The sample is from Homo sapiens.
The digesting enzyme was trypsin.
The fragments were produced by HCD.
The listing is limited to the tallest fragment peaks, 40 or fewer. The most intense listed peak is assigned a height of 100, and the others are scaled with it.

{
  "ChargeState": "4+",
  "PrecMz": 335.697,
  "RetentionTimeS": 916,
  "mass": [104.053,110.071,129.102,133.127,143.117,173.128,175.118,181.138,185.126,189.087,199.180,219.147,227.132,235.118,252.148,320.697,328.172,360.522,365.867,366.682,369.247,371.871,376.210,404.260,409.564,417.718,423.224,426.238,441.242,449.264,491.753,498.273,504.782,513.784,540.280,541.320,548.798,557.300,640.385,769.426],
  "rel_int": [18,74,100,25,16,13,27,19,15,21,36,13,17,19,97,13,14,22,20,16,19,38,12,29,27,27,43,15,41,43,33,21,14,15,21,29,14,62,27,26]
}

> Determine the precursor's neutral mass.
(m/z − 1.00728) × 4 = 1338.759 Da.

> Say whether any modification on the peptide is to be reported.
No modification to report.

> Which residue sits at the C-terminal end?
Arginine (R)

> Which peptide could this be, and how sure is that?
LLSEKEVHTKR (prob. 0.99)

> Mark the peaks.
110.071	H immonium
175.118	y1
199.180	a2
320.697	y5++
371.871	y9+++
376.210	y6-H2O++
404.260	y3
409.564	y10+++
449.264	y7++
504.782	y8-H2O++
513.784	y8++
541.320	y4
557.300	y9++
640.385	y5
769.426	y6